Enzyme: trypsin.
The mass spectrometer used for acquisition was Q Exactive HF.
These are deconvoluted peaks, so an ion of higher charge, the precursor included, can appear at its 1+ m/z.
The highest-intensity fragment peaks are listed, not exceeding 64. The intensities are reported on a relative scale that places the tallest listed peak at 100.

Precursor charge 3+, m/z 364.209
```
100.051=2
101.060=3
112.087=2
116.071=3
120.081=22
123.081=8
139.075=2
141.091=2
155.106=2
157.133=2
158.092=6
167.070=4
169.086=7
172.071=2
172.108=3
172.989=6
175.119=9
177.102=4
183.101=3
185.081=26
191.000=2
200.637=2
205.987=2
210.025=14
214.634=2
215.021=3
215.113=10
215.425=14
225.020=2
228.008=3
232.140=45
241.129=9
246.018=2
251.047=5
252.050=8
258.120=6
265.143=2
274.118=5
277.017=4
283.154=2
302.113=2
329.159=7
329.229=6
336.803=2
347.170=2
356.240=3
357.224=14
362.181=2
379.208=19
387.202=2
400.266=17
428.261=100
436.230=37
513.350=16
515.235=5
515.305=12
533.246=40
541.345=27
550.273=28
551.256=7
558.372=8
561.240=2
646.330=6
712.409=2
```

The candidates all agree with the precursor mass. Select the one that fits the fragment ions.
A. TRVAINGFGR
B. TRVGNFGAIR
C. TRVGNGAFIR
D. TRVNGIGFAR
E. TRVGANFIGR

Answer A: TRVAINGFGR. Ion types: b and y; matched: 10 for A, 2 for B, 2 for C, 2 for D and 3 for E.

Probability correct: 99%
Annotated peaks: immonium R-NH3 at 112.087; immonium F at 120.081; y1-NH3 at 158.092; internal NG at 172.071; y1 at 175.119; b4++ at 214.634; y2-NH3 at 215.113; y2 at 232.140; b2-NH3 at 241.129; a3 at 329.229; b3 at 357.224; y3-NH3 at 362.181; y3 at 379.208; a4 at 400.266; b4 at 428.261; y4 at 436.230; a5 at 513.350; y5-NH3 at 533.246; b5 at 541.345; y5 at 550.273; y6-NH3 at 646.330; b7 at 712.409